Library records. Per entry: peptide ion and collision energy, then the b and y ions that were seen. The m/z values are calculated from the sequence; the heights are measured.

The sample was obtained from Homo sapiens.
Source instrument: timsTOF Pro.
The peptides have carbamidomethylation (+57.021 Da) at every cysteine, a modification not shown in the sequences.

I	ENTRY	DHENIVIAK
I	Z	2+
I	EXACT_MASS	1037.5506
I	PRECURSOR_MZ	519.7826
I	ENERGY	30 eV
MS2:
(253.093,75) b2
(331.234,66) y3
(382.136,77) b3
(430.302,27) y4
(496.179,47) b4
(543.386,44) y5
(609.263,46) b5
(657.429,33) y6
(708.331,100) b6
(786.472,40) y7
(821.415,50) b7

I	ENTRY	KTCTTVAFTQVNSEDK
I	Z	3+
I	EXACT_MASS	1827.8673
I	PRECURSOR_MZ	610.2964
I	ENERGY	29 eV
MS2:
(381.694,100) b7(2+)
(391.182,54) y3
(460.720,40) y8(2+)
(478.214,41) y4
(491.228,62) b4
(534.254,94) y9(2+)
(569.782,53) b10(2+)
(592.257,59) y5
(592.276,59) b5
(619.316,82) b11(2+)
(691.326,66) y6
(691.344,64) b6
(762.381,61) b7
(819.384,54) y7
(909.450,61) b8
(920.432,42) y8
(1010.498,39) b9
(1067.500,14) y9
(1138.537,40) y10
(1138.556,28) b10
(1237.606,24) y11

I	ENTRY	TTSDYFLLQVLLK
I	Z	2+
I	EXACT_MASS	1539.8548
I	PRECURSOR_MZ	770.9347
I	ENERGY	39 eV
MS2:
(260.197,87) y2
(373.281,84) y3
(405.162,64) b4
(472.349,47) y4
(568.225,18) b5
(600.408,48) y5
(713.492,83) y6
(826.576,79) y7
(828.377,51) b7
(941.461,33) b8
(973.644,73) y8
(1069.520,100) b9
(1136.708,57) y9
(1251.735,16) y10
(1338.767,31) y11

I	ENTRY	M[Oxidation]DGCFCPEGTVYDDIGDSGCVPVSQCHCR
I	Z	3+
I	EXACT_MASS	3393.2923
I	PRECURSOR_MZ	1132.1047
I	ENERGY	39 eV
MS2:
(522.229,100) y8(2+)
(627.190,72) b5
(787.221,80) b6
(809.830,86) y14(2+)
(946.398,83) y7
(1043.451,51) y8
(1062.930,59) y18(2+)
(1112.464,72) y19(2+)
(1256.020,83) y22(2+)
(1270.454,11) b11
(1304.547,64) y23(2+)
(1458.096,79) y25(2+)

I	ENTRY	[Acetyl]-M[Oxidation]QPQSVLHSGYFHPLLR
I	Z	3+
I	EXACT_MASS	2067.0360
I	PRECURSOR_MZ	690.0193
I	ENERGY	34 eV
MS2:
(288.203,65) y2
(318.112,49) b2
(401.287,39) y3
(415.165,34) b3
(498.340,62) y4
(543.223,78) b4
(545.296,49) y9(2+)
(613.825,61) y10(2+)
(630.255,33) b5
(635.399,31) y5
(670.367,59) y11(2+)
(717.330,37) b12(2+)
(719.901,70) y12(2+)
(763.417,34) y13(2+)
(782.467,27) y6
(827.447,80) y14(2+)
(875.973,100) y15(2+)
(940.002,35) y16(2+)
(945.531,37) y7
(1002.552,27) y8
(1089.584,56) y9
(1226.643,38) y10
(1286.583,24) b11
(1339.727,35) y11
(1438.795,28) y12

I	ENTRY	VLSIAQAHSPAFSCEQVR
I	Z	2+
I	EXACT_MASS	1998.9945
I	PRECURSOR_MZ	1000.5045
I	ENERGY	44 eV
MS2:
(300.192,100) b3
(531.289,96) y4
(683.409,18) b7
(820.468,16) b8
(907.500,31) b9
(1004.552,37) b10
(1093.510,84) y9
(1180.542,28) y10
(1317.600,59) y11

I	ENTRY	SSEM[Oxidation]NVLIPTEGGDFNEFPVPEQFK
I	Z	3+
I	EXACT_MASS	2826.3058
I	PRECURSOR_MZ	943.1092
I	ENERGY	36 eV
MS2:
(422.240,30) y3
(422.732,54) y7(2+)
(551.282,25) y4
(648.335,28) y5
(664.261,32) b6
(777.345,41) b7
(844.456,66) y7
(890.429,26) b8
(969.449,100) y17(2+)
(991.525,24) y8
(1025.991,35) y18(2+)
(1082.533,13) y19(2+)
(1234.610,27) y10
(1331.615,13) b13

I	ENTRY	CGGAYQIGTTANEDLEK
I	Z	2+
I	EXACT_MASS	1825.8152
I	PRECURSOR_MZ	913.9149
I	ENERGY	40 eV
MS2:
(275.081,95) b3
(346.118,62) b4
(389.239,98) y3
(509.181,100) b5
(633.309,95) y5
(637.240,85) b6
(747.352,62) y6
(750.324,92) b7
(807.345,57) b8
(818.389,85) y7
(908.393,64) b9
(919.437,62) y8
(1077.506,53) y10
(1190.590,39) y11

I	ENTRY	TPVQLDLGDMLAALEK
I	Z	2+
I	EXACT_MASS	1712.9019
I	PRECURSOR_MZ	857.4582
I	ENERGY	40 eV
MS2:
(426.235,78) b4
(460.277,100) y4
(531.314,87) y5
(539.319,82) b5
(644.398,80) y6
(654.346,75) b6
(767.430,89) b7
(775.438,59) y7
(890.465,33) y8
(1060.571,41) y10
(1070.519,45) b10
(1175.598,10) y11
(1254.640,53) b12
(1288.682,59) y12
(1416.740,71) y13

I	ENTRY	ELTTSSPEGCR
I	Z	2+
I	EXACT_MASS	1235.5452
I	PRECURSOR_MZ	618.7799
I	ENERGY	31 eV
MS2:
(392.171,70) y3
(521.214,92) y4
(618.266,100) y5
(619.293,58) b6
(705.298,52) y6
(792.331,30) y7
(893.378,99) y8
(994.426,56) y9

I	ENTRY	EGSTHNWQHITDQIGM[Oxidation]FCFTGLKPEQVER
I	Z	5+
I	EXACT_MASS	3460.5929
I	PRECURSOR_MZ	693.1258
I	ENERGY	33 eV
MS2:
(379.196,86) y6(2+)
(443.243,47) y7(2+)
(528.296,100) y9(2+)
(539.228,43) b9(2+)
(578.820,59) y10(2+)
(626.253,46) b6
(652.354,100) y11(2+)
(732.369,44) y12(2+)
(757.384,50) y6
(767.837,59) b13(2+)
(805.903,27) y13(2+)
(852.890,54) b15(2+)
(885.479,67) y7
(907.932,74) y15(2+)
(940.391,27) b8
(998.563,32) y8
(1055.584,52) y9
(1190.534,16) b10

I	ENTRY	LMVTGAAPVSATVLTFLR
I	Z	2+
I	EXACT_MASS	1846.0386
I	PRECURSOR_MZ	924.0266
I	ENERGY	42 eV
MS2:
(245.132,45) b2
(344.200,84) b3
(435.271,100) y3
(445.248,65) b4
(536.319,70) y4
(573.307,81) b6
(644.344,70) b7
(649.403,48) y5
(741.396,16) b8
(748.472,59) y6
(849.519,25) y7
(920.556,28) y8
(1007.588,43) y9
(1198.650,44) b13
(1203.710,69) y11
(1274.747,44) y12
(1311.734,37) b14
(1345.784,93) y13
(1402.805,64) y14
(1412.782,50) b15

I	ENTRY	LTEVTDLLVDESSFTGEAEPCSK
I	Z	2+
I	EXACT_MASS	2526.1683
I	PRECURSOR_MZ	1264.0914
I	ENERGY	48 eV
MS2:
(344.182,35) b3
(491.228,100) y4
(691.308,51) y6
(772.409,48) b7
(877.372,71) y8
(885.493,56) b8
(984.561,49) b9
(1125.488,53) y10
(1428.595,82) y13

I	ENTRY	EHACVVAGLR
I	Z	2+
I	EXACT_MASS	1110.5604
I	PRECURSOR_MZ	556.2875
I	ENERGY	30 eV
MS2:
(267.109,54) b2
(338.146,100) b3
(416.262,39) y4
(515.330,50) y5
(614.398,24) y6
(696.313,37) b6
(774.429,40) y7
(845.466,98) y8